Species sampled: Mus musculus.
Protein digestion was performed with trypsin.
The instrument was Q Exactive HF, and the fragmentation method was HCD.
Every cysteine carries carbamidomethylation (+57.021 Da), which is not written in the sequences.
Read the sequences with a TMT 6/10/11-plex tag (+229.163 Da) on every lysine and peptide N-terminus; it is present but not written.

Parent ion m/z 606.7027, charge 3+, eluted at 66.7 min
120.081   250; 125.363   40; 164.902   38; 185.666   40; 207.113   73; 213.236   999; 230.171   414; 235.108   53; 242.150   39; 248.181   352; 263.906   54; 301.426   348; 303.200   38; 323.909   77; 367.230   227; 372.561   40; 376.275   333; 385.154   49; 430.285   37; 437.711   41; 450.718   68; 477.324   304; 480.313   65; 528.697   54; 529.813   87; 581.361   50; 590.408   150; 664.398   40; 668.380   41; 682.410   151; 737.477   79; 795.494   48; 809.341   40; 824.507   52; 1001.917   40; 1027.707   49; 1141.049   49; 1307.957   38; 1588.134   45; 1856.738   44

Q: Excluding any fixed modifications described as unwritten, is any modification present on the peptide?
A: No modification to report.

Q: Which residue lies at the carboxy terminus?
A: It is lysine (K).

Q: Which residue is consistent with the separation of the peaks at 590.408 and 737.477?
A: The residue mass of phenylalanine (F) is 147.068, which matches the gap of 147.069.

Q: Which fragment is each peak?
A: 376.275 (y1) | 477.324 (y2) | 590.408 (y3) | 737.477 (y4) | 824.507 (y5) | 367.230 (b1) | 480.313 (b2) | 581.361 (b3) | 682.410 (b4) | 795.494 (b5) | 664.398 (b4-H2O) | 120.081 (imm F) | 230.171 (intact tag)

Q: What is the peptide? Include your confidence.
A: HITTLQASFLTK
Confidence: 99%